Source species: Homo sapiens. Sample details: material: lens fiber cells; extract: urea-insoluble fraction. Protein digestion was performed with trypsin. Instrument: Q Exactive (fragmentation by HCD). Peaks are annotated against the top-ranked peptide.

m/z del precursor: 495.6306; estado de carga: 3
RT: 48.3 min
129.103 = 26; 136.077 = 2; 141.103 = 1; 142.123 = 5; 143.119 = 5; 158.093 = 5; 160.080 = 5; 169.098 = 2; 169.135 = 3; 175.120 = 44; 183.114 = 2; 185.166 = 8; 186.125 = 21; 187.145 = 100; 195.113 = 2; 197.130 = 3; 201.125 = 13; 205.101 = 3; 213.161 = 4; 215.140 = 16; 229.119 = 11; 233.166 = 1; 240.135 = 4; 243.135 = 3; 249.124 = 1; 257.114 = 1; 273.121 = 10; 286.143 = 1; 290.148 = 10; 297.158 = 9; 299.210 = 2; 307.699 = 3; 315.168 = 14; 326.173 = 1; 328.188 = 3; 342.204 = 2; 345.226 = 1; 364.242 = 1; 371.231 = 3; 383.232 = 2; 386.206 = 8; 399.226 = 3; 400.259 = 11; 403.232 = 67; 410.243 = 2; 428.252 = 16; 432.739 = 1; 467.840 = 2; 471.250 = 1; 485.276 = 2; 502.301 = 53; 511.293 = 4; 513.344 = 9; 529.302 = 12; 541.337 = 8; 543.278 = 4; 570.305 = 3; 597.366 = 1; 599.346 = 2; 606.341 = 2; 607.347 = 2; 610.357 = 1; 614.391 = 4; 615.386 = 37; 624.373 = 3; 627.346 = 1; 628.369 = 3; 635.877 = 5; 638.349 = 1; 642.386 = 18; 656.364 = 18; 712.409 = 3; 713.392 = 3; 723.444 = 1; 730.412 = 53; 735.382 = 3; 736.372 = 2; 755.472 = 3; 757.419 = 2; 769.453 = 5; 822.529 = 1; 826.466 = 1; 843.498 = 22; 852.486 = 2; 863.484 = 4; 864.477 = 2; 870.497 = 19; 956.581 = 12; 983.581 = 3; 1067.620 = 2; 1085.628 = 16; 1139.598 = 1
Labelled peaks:
- 175.120: y1
- 290.148: y2
- 403.232: y3
- 502.301: y4
- 615.386: y5
- 730.412: y6
- 843.498: y7
- 956.581: y8
- 1085.628: y9
- 635.877: y11²⁺
- 215.140: b2
- 400.259: b4
- 529.302: b5
- 642.386: b6
- 755.472: b7
- 870.497: b8
- 983.581: b9
- 158.093: y1-NH3
- 273.121: y2-NH3
- 386.206: y3-NH3
- 485.276: y4-NH3
- 712.409: y6-H2O
- 713.392: y6-NH3
- 826.466: y7-NH3
- 1067.620: y9-H2O
- 197.130: b2-H2O
- 383.232: b4-NH3
- 511.293: b5-H2O
- 624.373: b6-H2O
- 852.486: b8-H2O
- 187.145: a2
- 614.391: a6
- 185.166: internal-LV-CO
- 186.125: internal-GK
- 201.125: internal-ID-CO
- 213.161: internal-LV
- 229.119: internal-ID
- 243.135: internal-EI
- 297.158: internal-GKE-H2O
- 299.210: internal-IGK
- 315.168: internal-GKE
- 328.188: internal-DLV
- 342.204: internal-IID
- 371.231: internal-KEI
- 428.252: internal-IGKE
- 471.250: internal-EIID
What it could be:
1. TIGKEIIDLVLDR, 0.99
Modified residues: none | Molecular formula: C66H117N17O21 | Matched intensity: 81% | Bond coverage: 10 of 12 | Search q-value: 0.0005 | Residues the ladder does not order: T1-I2, G3-K4